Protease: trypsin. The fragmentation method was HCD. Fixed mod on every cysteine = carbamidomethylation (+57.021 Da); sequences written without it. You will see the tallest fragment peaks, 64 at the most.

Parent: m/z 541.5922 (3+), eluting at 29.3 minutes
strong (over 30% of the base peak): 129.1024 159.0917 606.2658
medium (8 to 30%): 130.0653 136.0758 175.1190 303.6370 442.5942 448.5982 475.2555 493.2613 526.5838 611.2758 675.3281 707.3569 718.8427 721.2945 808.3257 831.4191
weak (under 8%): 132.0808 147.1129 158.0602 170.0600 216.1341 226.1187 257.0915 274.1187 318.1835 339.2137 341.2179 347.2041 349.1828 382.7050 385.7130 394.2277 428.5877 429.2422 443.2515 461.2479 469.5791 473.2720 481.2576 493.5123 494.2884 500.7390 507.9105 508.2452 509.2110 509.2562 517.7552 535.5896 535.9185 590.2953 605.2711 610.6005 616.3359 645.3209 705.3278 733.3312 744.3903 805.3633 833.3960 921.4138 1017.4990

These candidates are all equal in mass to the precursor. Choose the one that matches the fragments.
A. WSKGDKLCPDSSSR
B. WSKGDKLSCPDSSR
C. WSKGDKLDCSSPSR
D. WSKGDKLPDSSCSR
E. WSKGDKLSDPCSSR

E = WSKGDKLSDPCSSR. Matches (b and y ions) = 8 for A, 9 for B, 7 for C, 8 for D and 14 for E.

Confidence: very strong, 99%
Identified fragments: y1 175.1190; y3 349.1828; y4 509.2110; y5 606.2658; y5++ 303.6370; y6 721.2945; y7 808.3257; y8 921.4138; y11++ 611.2758; y12++ 675.3281; y13++ 718.8427; b2 274.1187; b9 1017.4990; b9++ 509.2562; b9-NH3++ 500.7390; precursor-H2O+++ 535.5896; precursor-NH3+++ 535.9185; SK internal 216.1341; KGDK internal 429.2422; imm. W 159.0917